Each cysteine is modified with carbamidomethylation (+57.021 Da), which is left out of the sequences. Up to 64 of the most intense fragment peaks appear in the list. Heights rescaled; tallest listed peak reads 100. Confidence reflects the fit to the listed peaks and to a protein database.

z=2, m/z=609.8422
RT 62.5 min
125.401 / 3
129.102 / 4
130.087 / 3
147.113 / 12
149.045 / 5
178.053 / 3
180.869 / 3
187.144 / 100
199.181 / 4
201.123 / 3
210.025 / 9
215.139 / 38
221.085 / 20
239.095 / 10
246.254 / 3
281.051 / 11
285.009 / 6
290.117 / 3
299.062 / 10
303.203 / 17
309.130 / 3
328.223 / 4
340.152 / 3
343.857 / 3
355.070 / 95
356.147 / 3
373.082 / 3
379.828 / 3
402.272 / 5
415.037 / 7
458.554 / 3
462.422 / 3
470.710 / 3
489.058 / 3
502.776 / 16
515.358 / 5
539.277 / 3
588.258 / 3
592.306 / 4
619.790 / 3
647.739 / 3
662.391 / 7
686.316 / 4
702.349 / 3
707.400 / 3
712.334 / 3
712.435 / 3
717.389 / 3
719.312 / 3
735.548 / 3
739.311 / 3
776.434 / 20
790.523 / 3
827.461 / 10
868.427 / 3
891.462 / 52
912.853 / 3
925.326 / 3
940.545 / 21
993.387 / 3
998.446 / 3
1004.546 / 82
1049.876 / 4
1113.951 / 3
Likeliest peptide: TLLDNM(+15.99)IVGVK
Confidence in the match: 0.99
Chemical formula: C53H95N13O17S | Theoretical neutral mass: 1217.6690 Da | Error: +0.7 ppm | Matched intensity: 58% | Bonds covered: 8 of 10 | Protein match: Large ribosomal subunit protein uL6 (rplF, Q3ZZN4) | Protein positions: 70-80 | Neutral mass: 1217.670 Da | Stretches of unproven order: T1-L2, G9-V10
Assignments:
129.102 y1-H2O
130.087 y1-NH3
147.113 y1
187.144 a2
215.139 b2
303.203 y3
328.223 b3
402.272 y4
502.776 y9^2+
515.358 y5
539.277 b5-H2O
662.391 y6
686.316 b6-H2O
712.435 y7-CH4SO
776.434 y7
827.461 y8-CH4SO
891.462 y8
940.545 y9-CH4SO
1004.546 y9

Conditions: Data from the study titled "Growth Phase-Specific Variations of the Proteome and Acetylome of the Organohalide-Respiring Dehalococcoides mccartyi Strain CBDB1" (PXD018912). Organism of origin: Dehalococcoides mccartyi CBDB1. The protease used was trypsin.